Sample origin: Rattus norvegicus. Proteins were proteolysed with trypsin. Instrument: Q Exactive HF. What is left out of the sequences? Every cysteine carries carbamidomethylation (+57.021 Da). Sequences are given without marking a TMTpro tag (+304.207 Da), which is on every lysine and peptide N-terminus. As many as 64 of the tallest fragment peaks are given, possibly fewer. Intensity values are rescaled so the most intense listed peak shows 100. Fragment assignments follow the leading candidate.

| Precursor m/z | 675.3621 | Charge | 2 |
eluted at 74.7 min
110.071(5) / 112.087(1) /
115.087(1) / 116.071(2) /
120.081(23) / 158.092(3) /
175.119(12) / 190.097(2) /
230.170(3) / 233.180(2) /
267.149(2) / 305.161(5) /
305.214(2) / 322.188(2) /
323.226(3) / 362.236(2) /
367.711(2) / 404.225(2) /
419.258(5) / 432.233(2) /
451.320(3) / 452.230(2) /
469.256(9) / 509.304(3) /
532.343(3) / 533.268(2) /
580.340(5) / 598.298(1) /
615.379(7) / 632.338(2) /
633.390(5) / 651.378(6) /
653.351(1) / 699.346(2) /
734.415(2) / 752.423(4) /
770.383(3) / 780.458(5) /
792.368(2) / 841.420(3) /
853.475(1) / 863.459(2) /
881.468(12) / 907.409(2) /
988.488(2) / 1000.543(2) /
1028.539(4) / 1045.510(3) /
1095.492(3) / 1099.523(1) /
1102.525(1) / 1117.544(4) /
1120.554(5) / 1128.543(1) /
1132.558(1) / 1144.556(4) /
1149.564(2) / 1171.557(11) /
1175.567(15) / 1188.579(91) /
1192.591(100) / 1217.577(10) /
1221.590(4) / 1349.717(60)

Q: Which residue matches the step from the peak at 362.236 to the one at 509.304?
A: The difference is 147.068, which corresponds to phenylalanine (F), residue mass 147.068.

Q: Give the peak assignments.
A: 112.087 immonium R-17, 120.081 immonium F, 158.092 y1-17, 175.119 y1, 305.161 y2-17, 305.214 intact tag, 322.188 y2, 362.236 b1, 452.230 y3-17, 469.256 y3, 509.304 b2, 580.340 b3, 598.298 y4, 651.378 b4, 699.346 y5, 734.415 b5-18, 752.423 b5, 770.383 y6, 841.420 y7, 853.475 a6, 863.459 b6-18, 881.468 b6, 988.488 y8, 1000.543 a7, 1028.539 b7, 1349.717 prec

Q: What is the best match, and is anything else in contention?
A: GFAATEFFR
Confidence: very strong

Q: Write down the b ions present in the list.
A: b1, b2, b3, b4, b5, b6 and b7.

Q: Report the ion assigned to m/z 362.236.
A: The m/z 362.236 peak is b1, meaning the first residue (G), charge 1+.